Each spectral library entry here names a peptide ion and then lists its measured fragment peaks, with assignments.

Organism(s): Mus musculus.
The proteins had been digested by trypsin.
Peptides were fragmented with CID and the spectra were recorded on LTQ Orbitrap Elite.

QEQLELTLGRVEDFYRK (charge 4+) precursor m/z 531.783
148.9597	4	?
173.4600	19	?
241.0810	8	b2-NH3
243.1307	5	?
307.1763	49	y4++
364.6891	14	y5++
369.1400	47	b3-NH3
390.5397	4	y9+++
403.7051	7	?
412.7093	13	?
428.2356	12	y10+++
460.2459	8	?
461.9171	46	y11+++
463.0038	7	?
463.5048	8	?
466.2752	4	y3
467.5071	13	y15++++
467.7567	11	y15++++ iso1
469.2553	6	?
481.2389	7	b4-H2O
482.2251	18	b4-NH3
494.2654	6	?
499.6118	81	y12+++
511.7841	12	?
512.2716	5	?
512.5179	4	?
516.5292	4	?
518.5237	7	?
518.7701	6	?
519.0148	8	?
519.2620	5	?
522.7764	58	?
523.0270	78	?
523.2762	90	?
527.2791	100	precursor-H2O++++
527.5300	95	precursor-NH3++++
536.6225	19	?
536.9551	25	?
542.6256	50	y13+++
580.3198	45	y14+++
585.3066	64	y9++
610.2838	30	b5-H2O
611.2747	20	?
617.0133	4	?
617.3358	17	?
623.0092	25	y15+++
628.2997	8	?
633.3378	4	y10-NH3++
641.8474	50	y10++
646.3488	4	?
682.0295	7	?
689.8668	8	b12-H2O++
692.3718	60	y11++
698.8875	4	?
703.0312	40	?
703.3641	61	?
723.3644	14	b6-H2O
741.3801	4	b6
747.3821	34	b13-H2O++
748.9082	24	y12++
756.3875	11	b13++
780.4000	4	?
806.4068	9	?
824.4139	10	b7-H2O
Assignment confidence: 99%

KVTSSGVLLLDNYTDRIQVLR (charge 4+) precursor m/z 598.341
355.2701	4	?
386.7318	14	b8++
387.2730	6	y3
412.7659	8	?
429.2776	4	?
443.2738	37	b9++
450.2764	8	y7++
463.2891	17	?
468.3542	4	?
481.8054	4	?
482.7956	11	?
499.8159	35	b10++
500.8021	22	y8++
502.6076	12	y12+++
502.9411	13	y12+++ iso1
515.3300	19	y4
523.2518	4	?
531.2775	8	?
540.3018	14	y13+++
554.9433	6	?
557.3297	11	b11++
560.3040	4	b6
572.6580	4	?
577.9971	14	y14+++
578.3311	18	y14+++ iso1
582.3305	8	y9++
587.9669	4	?
588.3123	11	b16+++
589.5707	8	?
589.8163	21	?
590.0649	21	?
612.3781	6	?
614.3502	5	b12++
626.0102	11	b17+++
626.3439	15	b17+++ iso1
639.3514	16	y10++
659.3719	30	b7
668.6960	4	b18+++
669.0294	6	b18+++ iso1
687.8610	4	y11-H2O++
688.3538	15	y11-NH3++
695.8836	8	b13++
696.3845	9	b13++ iso1
696.8654	100	y11++
701.7189	4	b19+++
705.3409	14	?
711.4437	11	?
733.8516	26	?
744.3996	5	y12-H2O++
744.8951	16	y12-NH3++
749.3952	5	?
753.4067	84	y12++
757.4412	4	?
772.4561	33	b8
775.8713	4	?
784.3747	17	?
801.4365	7	y13-NH3++
809.9496	33	y13++
824.5278	5	?
831.9123	7	?
866.4914	7	y14++
870.5339	5	?
881.9645	11	b16++
885.5399	20	b9
Assignment confidence: 99%

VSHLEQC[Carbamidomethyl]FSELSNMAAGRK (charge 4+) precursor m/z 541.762
339.1682	2	b6-NH3++
347.6798	5	b6++
356.1928	4	?
382.1896	2	?
388.5330	4	y11+++
390.2241	5	?
405.1854	1	?
413.6976	4	?
417.7164	11	y8++
418.6947	2	b7-H2O++
419.1847	4	b7-NH3++
427.6952	17	b7++
431.2727	3	y4
437.2545	1	b4
437.5560	5	y12+++
451.6942	2	?
455.7240	4	?
467.2248	3	SHLE internal
474.2585	19	y9++
478.7201	3	?
487.2318	12	?
490.7356	2	?
490.8996	5	y13+++
490.9852	2	?
491.2336	7	y13+++ iso1
492.2245	5	b8-H2O++
492.7193	5	b8-NH3++
501.2291	28	b8++
502.3110	3	y5
516.6448	1	?
516.9766	1	?
522.2420	2	?
527.5823	2	?
527.9150	3	?
529.7741	12	y10-H2O++
532.7582	2	?
533.0056	5	?
533.2548	7	?
533.5044	5	?
533.9204	2	?
544.7450	6	b9++
548.2825	2	b5-H2O
566.2935	5	b5
573.2906	3	y11-H2O++
582.2957	100	y11++
595.2834	3	?
600.2599	2	b10-H2O++
609.2661	4	b10++
619.9988	1	?
636.3469	2	?
640.6276	1	?
646.8245	5	y12-H2O++
655.8301	44	y12++
665.8094	2	b11++
683.3198	1	?
685.3555	1	?
688.9940	2	y18+++
694.3521	6	b6
726.8403	2	y13-H2O++
727.3412	3	y13-H2O++ iso1
735.8454	14	y13++
736.3468	15	y13++ iso1
854.3821	8	b7
1001.4490	2	b8
Assignment confidence: 99%